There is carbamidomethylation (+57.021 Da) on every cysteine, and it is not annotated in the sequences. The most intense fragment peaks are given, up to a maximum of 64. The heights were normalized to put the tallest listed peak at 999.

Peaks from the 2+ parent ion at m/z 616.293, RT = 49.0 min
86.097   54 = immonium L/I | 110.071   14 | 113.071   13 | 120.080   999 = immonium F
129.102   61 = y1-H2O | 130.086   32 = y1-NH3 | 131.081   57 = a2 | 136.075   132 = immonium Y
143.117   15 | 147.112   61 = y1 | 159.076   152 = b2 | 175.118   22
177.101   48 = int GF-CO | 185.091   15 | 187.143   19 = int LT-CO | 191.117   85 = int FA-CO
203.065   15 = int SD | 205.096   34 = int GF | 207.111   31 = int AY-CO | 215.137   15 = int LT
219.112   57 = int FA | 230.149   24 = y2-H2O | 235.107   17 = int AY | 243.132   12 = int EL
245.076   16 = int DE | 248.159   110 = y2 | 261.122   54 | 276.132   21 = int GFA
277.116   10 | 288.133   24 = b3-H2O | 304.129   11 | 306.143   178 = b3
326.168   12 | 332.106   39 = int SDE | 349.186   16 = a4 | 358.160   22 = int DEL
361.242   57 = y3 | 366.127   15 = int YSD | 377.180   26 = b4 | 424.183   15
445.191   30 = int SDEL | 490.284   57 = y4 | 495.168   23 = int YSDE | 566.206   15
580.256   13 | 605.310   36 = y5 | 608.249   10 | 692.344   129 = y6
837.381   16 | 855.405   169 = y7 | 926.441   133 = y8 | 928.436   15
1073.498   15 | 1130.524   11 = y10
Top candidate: TGFAYSDELTK (99%)
Elemental formula: C55H82N12O20 | Monoisotopic mass: 1230.5768 Da | Bonds covered: 10 of 10 | Organism: Nitrospira moscoviensis | Precursor neutral mass: 1230.571 Da | Order not fixed by the main ion series: none

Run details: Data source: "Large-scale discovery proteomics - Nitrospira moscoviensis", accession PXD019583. The sample under study is from Nitrospira moscoviensis. Sample conditions: run type: fraction series; strain: M-1; genome: NZ_CP011801.1; material: cells; medium: NOB mineral salts medium with nitrite; setting: membrane bioreactor, steady state; extract: soluble protein fraction, high pH reversed-phase fractionated; fraction: high pH fraction 3. Enzymatic digestion was performed using trypsin. Mass spectrometer: Q Exactive.